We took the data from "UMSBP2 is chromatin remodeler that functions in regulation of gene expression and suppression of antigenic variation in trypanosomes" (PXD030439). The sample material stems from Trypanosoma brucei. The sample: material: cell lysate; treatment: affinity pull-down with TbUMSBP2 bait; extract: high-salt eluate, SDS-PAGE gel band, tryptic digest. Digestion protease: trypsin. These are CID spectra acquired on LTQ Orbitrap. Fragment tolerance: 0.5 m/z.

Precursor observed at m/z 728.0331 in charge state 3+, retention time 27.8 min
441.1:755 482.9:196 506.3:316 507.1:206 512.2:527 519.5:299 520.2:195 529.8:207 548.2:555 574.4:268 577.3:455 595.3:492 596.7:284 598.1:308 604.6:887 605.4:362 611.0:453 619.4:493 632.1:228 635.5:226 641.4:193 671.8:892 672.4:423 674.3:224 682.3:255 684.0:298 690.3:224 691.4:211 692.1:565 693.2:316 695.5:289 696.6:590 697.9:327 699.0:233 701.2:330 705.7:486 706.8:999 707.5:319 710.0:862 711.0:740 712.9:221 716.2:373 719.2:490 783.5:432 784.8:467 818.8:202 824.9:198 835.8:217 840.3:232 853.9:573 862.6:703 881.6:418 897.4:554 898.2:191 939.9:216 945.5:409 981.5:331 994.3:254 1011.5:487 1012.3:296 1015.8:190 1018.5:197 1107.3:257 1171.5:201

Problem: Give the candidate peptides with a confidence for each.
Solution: ATITKDDTVLLNGGGDVAM(ox)M(ox)K
P(correct): 99%

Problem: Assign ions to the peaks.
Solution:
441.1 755 y3
482.9 196 ?
506.3 316 y10²⁺
507.1 206 ?
512.2 527 y4
519.5 299 ?
520.2 195 ?
529.8 207 b10²⁺
548.2 555 ?
574.4 268 ?
577.3 455 ?
595.3 492 ?
596.7 284 ?
598.1 308 ?
604.6 887 ?
605.4 362 ?
611.0 453 ?
619.4 493 y12²⁺
632.1 228 ?
635.5 226 ?
641.4 193 ?
671.8 892 b13²⁺
672.4 423 ?
674.3 224 ?
682.3 255 ?
684.0 298 ?
690.3 224 ?
691.4 211 ?
692.1 565 ?
693.2 316 ?
695.5 289 ?
696.6 590 ?
697.9 327 ?
699.0 233 ?
701.2 330 ?
705.7 486 ?
706.8 999 ?
707.5 319 ?
710.0 862 ?
711.0 740 ?
712.9 221 ?
716.2 373 ?
719.2 490 y14²⁺
783.5 432 y7
784.8 467 ?
818.8 202 ?
824.9 198 ?
835.8 217 b17²⁺
840.3 232 y8
853.9 573 ?
862.6 703 ?
881.6 418 ?
897.4 554 y9
898.2 191 ?
939.9 216 ?
945.5 409 b9
981.5 331 ?
994.3 254 ?
1011.5 487 y10
1012.3 296 y10 iso1
1015.8 190 ?
1018.5 197 b20²⁺
1107.3 257 ?
1171.5 201 b11